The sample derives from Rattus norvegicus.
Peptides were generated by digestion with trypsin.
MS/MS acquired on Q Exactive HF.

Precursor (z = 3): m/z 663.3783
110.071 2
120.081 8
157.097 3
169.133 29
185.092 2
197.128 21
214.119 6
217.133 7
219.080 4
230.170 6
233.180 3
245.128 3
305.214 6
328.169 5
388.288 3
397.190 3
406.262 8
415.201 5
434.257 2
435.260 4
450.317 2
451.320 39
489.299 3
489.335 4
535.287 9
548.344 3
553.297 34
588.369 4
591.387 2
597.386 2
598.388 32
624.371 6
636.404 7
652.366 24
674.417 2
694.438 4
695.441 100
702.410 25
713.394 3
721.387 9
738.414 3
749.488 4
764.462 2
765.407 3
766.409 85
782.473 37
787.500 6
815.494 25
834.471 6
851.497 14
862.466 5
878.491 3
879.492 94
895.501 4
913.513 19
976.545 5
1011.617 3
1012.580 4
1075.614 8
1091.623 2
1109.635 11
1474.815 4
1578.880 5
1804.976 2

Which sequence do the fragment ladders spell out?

A neutral mass of 1987.113 Da follows from the precursor at m/z 663.3783 with charge 3+.

y series from the C-terminal end, starting value H2O + H+ (19.018):
y1 451.320: +432.302 = K(+304.21)
y2 598.388: +147.068 = F
y3 695.441: +97.053 = P
y4 782.473: +87.032 = S
y5 913.513: +131.040 = M
y6 1012.580: +99.067 = V
y7 1109.635: +97.055 = P
Subtracting the last y ion from MH+: 878.49 = a gap that this step does not resolve

b series, N-terminal residue first, counted from a proton (1.007):
b1 406.262: +405.255 = T with the terminal +304.21
b2 553.297: +147.035 = M(+15.99)
b3 652.366: +99.069 = V
b4 766.409: +114.043 = N
b5 879.492: +113.083 = L/I
b6 976.545: +97.053 = P
b7 1075.614: +99.069 = V

The match is the peptide (tmtpro)-TM(ox)VNLPVMSPFK(tmtpro). Its calculated mass is 1987.113 Da. These steps cannot tell L from I.

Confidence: 0.99
What each peak is: 120.081 -> imm(F), 157.097 -> int(SP-CO), 169.133 -> int(PV-CO), 185.092 -> int(SP), 197.128 -> int(PV), 214.119 -> int(VN), 217.133 -> int(PF-CO), 219.080 -> int(MS), 245.128 -> int(PF), 305.214 -> intact tag, 328.169 -> int(PVM), 406.262 -> b1+, 415.201 -> int(PVMS), 451.320 -> y1+, 489.299 -> b2-CH4SO+, 535.287 -> b2-H2O+, 553.297 -> b2+, 588.369 -> b3-CH4SO+, 598.388 -> y2+, 624.371 -> a3+, 652.366 -> b3+, 695.441 -> y3+, 702.410 -> b4-CH4SO+, 738.414 -> a4+, 764.462 -> y4-H2O+, 766.409 -> b4+, 782.473 -> y4+, 815.494 -> b5-CH4SO+, 851.497 -> a5+, 862.466 -> b5-NH3+, 879.492 -> b5+, 895.501 -> y5-H2O+, 913.513 -> y5+, 976.545 -> b6+, 1011.617 -> b7-CH4SO+, 1012.580 -> y6+, 1075.614 -> b7+, 1091.623 -> y7-H2O+, 1109.635 -> y7+